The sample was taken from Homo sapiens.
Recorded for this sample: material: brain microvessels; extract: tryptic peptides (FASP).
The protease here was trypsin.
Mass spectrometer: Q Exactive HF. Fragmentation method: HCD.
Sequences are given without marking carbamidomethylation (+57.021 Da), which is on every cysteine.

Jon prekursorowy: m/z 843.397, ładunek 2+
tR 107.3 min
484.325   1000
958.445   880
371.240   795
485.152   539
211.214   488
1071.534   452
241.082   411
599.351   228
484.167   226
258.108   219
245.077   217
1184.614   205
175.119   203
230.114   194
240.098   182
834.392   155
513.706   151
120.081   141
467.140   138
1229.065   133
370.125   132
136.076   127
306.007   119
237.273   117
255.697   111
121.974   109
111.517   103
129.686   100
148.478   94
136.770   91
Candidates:
- QEEDLIDEDDIPVR (99%)
Modifications: none
Elemental formula: C70H112N18O30
Calculated mass: 1684.7792 Da
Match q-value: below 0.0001
Measured neutral mass: 1684.779 Da
Specificity: one end was not made by the enzyme
Residues whose order the peaks leave open: Q1-E2, E3-D4, D7-D9, P12-V13
Marked peaks:
175.12 y1
371.24 y3
484.33 y4
599.35 y5
958.45 y8
1071.53 y9
1184.61 y10
258.11 b2
240.10 b2-H2O
241.08 b2-NH3
370.13 b3-NH3
484.17 b4-H2O
485.15 b4-NH3
230.11 a2
834.39 prec-H2O++
245.08 int(ED)